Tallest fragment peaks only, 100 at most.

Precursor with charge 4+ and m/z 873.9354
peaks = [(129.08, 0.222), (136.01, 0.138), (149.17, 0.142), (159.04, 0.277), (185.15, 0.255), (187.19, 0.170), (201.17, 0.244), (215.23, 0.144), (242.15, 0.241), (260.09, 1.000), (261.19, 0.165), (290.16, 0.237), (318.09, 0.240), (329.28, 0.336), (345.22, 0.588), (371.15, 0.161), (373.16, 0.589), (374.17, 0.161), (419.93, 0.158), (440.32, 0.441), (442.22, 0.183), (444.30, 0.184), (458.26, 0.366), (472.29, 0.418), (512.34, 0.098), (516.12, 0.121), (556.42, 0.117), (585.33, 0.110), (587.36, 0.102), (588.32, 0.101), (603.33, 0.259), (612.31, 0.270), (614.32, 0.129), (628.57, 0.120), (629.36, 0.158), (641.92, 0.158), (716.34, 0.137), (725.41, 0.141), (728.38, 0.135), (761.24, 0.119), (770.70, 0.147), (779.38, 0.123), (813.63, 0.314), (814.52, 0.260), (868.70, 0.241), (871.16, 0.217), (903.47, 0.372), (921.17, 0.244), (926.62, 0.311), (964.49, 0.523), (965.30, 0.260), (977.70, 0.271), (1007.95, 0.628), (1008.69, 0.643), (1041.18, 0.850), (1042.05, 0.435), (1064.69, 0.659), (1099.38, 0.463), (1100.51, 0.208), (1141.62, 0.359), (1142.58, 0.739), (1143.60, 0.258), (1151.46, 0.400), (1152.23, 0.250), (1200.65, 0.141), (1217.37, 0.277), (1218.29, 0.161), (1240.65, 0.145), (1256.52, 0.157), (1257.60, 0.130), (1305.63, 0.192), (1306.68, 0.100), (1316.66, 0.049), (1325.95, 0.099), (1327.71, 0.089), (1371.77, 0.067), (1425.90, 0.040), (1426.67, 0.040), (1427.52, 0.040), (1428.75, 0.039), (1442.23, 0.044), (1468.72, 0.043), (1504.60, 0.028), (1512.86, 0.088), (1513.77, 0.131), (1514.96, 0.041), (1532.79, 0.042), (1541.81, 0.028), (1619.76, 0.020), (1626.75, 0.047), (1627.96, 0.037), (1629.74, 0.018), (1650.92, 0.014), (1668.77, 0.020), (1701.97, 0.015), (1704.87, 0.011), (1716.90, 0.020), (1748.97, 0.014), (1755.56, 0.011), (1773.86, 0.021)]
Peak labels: 440.32 = y(3), 612.31 = y(5), 725.41 = y(6), 419.93 = y(7)²⁺, 556.42 = y(10)²⁺, 1240.65 = y(11), 1468.72 = y(13), 1626.75 = y(15), 1217.37 = y(23)²⁺, 926.62 = y(26)³⁺, 964.49 = y(27)³⁺, 1007.95 = y(28)³⁺, 1041.18 = y(29)³⁺, 260.09 = b(3), 373.16 = b(4), 187.19 = b(4)²⁺, 472.29 = b(5), 603.33 = b(6), 716.34 = b(7), 1426.67 = b(14), 129.08 = y(1)-H2O, 242.15 = b(3)-H2O, 585.33 = b(6)-H2O, 345.22 = a(4), 903.47 = a(9), 770.70 = b(15)²⁺ or y(14)²⁺, 977.70 = y(18)²⁺ or b(19)²⁺, 374.17 = b(4) 13C, 1427.52 = b(14) 13C
Candidate sequences:
#1 SGDIVMIQSEHTGAIDVLSADLESADLLGDHRK: almost certain, 99%
Monoisotopic mass: 3491.7202 Da
Precursor error: -2.2 ppm
Explained intensity: 42%
Protein: Protein TMED8 (TMED8, Q6PL24)
Neutral mass: 3491.712 Da

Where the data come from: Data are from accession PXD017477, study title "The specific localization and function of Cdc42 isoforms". Sample from Homo sapiens. The sample: strain: HEK; material: cell lysate; extract: GFP-Trap immunoprecipitation, on-bead trypsin/LysC digest; time: 2 days after transfection. The protease used was trypsin. MS/MS on Orbitrap Fusion, fragmentation by HCD. Fragment masses are of low resolution, good to about 0.5 m/z.